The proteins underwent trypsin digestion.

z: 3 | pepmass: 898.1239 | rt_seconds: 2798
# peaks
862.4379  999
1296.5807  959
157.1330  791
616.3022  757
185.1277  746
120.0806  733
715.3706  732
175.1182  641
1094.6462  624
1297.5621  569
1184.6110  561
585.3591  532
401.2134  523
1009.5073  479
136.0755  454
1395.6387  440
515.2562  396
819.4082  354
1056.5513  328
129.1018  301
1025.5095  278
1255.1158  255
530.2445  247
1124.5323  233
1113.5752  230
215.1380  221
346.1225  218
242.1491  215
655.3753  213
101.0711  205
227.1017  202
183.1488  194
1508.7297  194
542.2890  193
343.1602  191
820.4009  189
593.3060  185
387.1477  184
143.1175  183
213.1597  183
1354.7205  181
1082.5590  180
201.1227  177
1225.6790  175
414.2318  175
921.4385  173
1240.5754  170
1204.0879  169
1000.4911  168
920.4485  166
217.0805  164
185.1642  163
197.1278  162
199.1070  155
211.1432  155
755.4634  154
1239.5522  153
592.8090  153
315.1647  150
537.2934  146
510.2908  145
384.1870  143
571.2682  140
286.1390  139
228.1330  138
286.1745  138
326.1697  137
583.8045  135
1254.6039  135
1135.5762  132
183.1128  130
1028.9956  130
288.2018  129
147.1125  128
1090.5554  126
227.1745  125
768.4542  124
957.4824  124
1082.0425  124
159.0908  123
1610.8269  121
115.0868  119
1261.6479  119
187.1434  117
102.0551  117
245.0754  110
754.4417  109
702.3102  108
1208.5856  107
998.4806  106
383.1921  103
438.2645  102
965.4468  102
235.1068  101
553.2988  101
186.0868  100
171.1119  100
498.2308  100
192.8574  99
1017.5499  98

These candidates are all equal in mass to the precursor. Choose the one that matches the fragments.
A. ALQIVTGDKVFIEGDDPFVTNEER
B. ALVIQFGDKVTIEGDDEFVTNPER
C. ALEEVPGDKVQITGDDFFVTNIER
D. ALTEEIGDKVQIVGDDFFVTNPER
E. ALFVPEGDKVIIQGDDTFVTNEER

D (ALTEEIGDKVQIVGDDFFVTNPER).

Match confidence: very high, 99%
Explained peaks:
175.1182,y1
401.2134,y3
515.2562,y4
616.3022,y5
715.3706,y6
862.4379,y7
1009.5073,y8
1124.5323,y9
1239.5522,y10
1296.5807,y11
1395.6387,y12
1508.7297,y13
1204.0879,y21 2+
1254.6039,y22 2+
185.1277,b2
286.1745,b3
957.4824,b9
1056.5513,b10
1184.6110,b11
592.8090,b11 2+
384.1870,y3-NH3
498.2308,y4-NH3
583.8045,b11-H2O 2+
157.1330,a2
143.1175,int IG-CO
171.1119,int IG
183.1128,int VT-H2O
185.1642,int IV-CO
187.1434,int LT-CO
197.1278,int LT-H2O
199.1070,int PE-CO
201.1227,int VT
213.1597,int IV
215.1380,int LT
227.1017,int PE
228.1330,int VQ
242.1491,int QI
315.1647,int VTN
387.1477,int VGDD
414.2318,int IGDK
101.0711,immonium Q
102.0551,immonium E
120.0806,immonium F
593.3060,b11 2+ isotope
1255.1158,y22 2+ isotope
Probable second peptide in the scan: GDLGVEMPLEAVPLVQK (2+, m/z 897.99): y1 147.1125, b3 286.1390, b4 343.1602, b6 571.2682, b7 702.3102